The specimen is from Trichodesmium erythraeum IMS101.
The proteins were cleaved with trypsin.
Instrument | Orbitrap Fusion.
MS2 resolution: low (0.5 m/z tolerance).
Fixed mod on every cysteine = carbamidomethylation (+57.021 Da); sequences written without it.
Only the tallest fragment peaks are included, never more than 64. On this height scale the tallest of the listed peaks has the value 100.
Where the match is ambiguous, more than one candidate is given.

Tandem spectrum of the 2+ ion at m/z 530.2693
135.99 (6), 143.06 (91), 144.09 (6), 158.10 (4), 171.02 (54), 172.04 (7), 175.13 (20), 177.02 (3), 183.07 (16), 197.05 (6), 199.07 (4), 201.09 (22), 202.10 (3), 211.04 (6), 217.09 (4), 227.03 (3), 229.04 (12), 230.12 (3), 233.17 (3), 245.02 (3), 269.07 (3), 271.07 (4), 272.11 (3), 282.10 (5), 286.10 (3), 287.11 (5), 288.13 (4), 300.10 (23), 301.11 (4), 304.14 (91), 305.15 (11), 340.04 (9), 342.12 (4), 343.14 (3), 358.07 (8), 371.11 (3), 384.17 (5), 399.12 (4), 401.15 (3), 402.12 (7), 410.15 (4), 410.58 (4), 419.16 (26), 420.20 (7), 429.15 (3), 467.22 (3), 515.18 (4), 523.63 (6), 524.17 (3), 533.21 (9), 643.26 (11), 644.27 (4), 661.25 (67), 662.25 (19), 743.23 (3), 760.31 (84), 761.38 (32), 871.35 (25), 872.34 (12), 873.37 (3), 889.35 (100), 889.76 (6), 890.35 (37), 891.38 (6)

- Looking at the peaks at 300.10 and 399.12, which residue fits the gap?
  The residue mass of valine (V) is 99.07, which matches the gap of 99.02.

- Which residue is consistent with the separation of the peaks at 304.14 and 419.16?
  Difference 115.02, in line with aspartate (D) (residue mass 115.03).

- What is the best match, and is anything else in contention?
  AVEVEIDER (prob. 99%)

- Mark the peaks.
  175.13,y1
304.14,y2
419.16,y3
661.25,y5
760.31,y6
889.35,y7
171.02,b2
300.10,b3
399.12,b4
158.10,y1-NH3
286.10,y2-H2O
287.11,y2-NH3
401.15,y3-H2O
402.12,y3-NH3
515.18,y4-NH3
643.26,y5-H2O
871.35,y7-H2O
282.10,b3-H2O
143.06,a2
420.20,y3 13C
662.25,y5 13C
761.38,y6 13C

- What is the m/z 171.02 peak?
  It is b2 at m/z 171.02: the first 2 residues (AV), charge 1+.